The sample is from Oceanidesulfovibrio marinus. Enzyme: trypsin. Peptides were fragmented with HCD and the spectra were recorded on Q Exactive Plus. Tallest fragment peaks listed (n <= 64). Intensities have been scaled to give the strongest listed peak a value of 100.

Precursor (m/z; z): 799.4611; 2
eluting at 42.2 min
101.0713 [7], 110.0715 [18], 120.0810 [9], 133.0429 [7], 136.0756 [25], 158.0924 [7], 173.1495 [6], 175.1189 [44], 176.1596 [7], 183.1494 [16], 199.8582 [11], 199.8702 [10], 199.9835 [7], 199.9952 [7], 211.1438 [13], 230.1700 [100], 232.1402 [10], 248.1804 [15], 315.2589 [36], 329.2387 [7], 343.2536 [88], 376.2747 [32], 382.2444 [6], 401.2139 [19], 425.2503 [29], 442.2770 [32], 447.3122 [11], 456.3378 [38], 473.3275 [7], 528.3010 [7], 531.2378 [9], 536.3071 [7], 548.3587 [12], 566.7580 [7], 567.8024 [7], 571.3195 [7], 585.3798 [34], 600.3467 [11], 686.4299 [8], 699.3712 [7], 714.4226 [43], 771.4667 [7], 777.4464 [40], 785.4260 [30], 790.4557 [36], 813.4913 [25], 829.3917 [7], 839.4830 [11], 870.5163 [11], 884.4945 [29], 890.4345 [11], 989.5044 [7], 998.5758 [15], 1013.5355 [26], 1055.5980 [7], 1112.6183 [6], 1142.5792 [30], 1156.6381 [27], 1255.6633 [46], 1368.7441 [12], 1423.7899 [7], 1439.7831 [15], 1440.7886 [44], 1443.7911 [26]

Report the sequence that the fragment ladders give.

The 2+ precursor at m/z 799.4611 corresponds to a neutral mass of 1596.908 Da.

y ions: C-terminus first, starting mass water plus a proton (19.018):
y1 175.1189: +156.1011 = R
y2 232.1402: +57.0213 = G
y4 442.2770: +210.1368 = a gap (could be L/I + P, in either order)
y6 600.3467: +158.0697 = a gap (could be A + S, or G + T, in either order)
y8 785.4260: +185.0793 = a gap (could be A + N, or G + Q, in either order)
y9 884.4945: +99.0685 = V
y10 1013.5355: +129.0410 = E
y11 1142.5792: +129.0437 = E
y12 1255.6633: +113.0841 = L/I
From the final y ion to the whole peptide (MH+): 342.25 = L/I with the terminal +229.16

b ladder from the N-terminus, baseline proton = 1.007:
b1 343.2536: +342.2463 = L/I with the terminal +229.16
b2 456.3378: +113.0842 = L/I
b3 585.3798: +129.0420 = E
b4 714.4226: +129.0428 = E
b5 813.4913: +99.0687 = V
b6 870.5163: +57.0250 = G
b7 998.5758: +128.0595 = Q
b8 1055.5980: +57.0222 = G
b9 1156.6381: +101.0401 = T
b 1423.7899: +267.1518 = an unassigned stretch
Subtracting water and the last b ion from MH+: 156.11 = R

Together the steps give (+229.16)-LLEEVGQGT[gap 210.1368]GR, with each open stretch written as its mass. Leu and Ile weigh the same, so both are written L.

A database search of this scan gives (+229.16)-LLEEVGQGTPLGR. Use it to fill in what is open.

The gap of 210.1368 is PL, calculated 210.137.
Calculated mass 1596.904 Da; observed 1596.908 Da.

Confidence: firm, 99%
Annotated peaks: {"cleaved tag": 230.17, "b_1+": 343.25, "y_12+": 1255.66, "y_1+": 175.12, "b_4+": 714.42, "b_2+": 456.34, "p-H2O++": 790.46, "a_1+": 315.26, "b_3+": 585.38, "y_4+": 442.28, "y_8+": 785.43, "y_11+": 1142.58, "y_9+": 884.49, "y_4-NH3+": 425.25, "b_9+": 1156.64, "y_10+": 1013.54, "b_5+": 813.49, "int PL-CO": 183.15, "b_7+": 998.58, "int PL": 211.14, "y_6+": 600.35, "b_6+": 870.52, "y_2+": 232.14, "a_4+": 686.43, "immonium Q": 101.07, "b_8+": 1055.60, "y_1-NH3+": 158.09, "b_12+": 1423.79}